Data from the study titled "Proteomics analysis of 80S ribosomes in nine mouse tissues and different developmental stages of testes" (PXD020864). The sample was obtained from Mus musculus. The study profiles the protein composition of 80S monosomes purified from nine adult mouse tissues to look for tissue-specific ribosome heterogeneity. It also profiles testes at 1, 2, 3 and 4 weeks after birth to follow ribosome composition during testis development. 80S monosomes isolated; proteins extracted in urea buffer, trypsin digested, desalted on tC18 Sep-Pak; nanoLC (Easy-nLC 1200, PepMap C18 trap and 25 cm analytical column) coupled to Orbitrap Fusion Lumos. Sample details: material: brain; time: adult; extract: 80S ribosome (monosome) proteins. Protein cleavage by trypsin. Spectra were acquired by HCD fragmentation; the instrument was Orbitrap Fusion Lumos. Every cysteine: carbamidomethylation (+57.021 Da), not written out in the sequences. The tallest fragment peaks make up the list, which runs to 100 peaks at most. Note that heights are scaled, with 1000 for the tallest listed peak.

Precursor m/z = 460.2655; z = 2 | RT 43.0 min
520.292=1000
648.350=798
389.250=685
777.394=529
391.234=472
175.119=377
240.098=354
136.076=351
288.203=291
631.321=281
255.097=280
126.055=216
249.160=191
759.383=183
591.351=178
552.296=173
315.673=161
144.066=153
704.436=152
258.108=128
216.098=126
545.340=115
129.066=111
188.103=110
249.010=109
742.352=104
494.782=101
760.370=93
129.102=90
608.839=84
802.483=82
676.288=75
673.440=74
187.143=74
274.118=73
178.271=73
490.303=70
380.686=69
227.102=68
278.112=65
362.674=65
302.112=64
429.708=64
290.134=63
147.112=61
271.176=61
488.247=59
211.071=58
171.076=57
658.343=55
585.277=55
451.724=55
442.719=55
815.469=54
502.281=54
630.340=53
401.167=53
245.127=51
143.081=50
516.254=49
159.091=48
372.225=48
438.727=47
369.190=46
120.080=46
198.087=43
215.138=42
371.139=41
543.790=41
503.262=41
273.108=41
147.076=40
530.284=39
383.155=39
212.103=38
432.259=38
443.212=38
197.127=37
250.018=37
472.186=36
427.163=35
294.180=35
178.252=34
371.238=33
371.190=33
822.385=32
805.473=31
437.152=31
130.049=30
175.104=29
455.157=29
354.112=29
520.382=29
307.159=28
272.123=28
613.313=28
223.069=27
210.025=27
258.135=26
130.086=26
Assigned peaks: 147.112 is y1 +K; 294.180 is y2 +F; 391.234 is y3 +P; 490.303 is y4 +V; 591.351 is y5 +T; 704.436 is y6 +I; 805.473 is y7 +T; 216.098 is b2 +NT; 129.102 is y1-H2O; 130.086 is y1-NH3; 198.087 is b2-H2O; 188.103 is a2; 120.080 is immonium F
Sequence: NTITVPFK
Certainty: 0.90
Modified residues: none
Molecular formula: C43H70N10O12
Calculated monoisotopic mass: 918.5175 Da
Mass error: -1.1 ppm
Intensity explained: 13%
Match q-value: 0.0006
Protein: Purine-rich element-binding protein gamma (Purg, Q8R4E6)
Position in protein: 301-308
Protein's organism: Mus musculus
Observed mass: 918.516 Da
Stretches of unproven order: none